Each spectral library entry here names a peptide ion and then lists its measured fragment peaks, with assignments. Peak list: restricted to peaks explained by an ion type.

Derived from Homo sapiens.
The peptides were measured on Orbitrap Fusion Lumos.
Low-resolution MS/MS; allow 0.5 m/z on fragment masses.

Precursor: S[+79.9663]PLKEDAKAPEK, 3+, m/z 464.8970
129.1|59 "y1-H2O"
147.1|25 "y1"
280.2|21 "b3-H3PO4"
286.7|12 "y5++"
322.4|69 "y6++"
373.2|27 "y3"
374.3|7 "y3 isotope"
408.3|10 "b4-H3PO4"
411.5|8 "b7++"
426.6|32 "b8-H3PO4++"
432.5|100 "p-H3PO4+++"
444.3|39 "y4"
445.3|13 "y4 isotope"
461.9|12 "b9-H3PO4++"
508.5|20 "y9++"
537.3|8 "b5-H3PO4"
572.4|7 "y5"
613.5|8 "y11++"
652.3|29 "b6-H3PO4"
653.3|11 "b6-H3PO4 isotope"
723.4|8 "b7-H3PO4"
Certainty: 0.99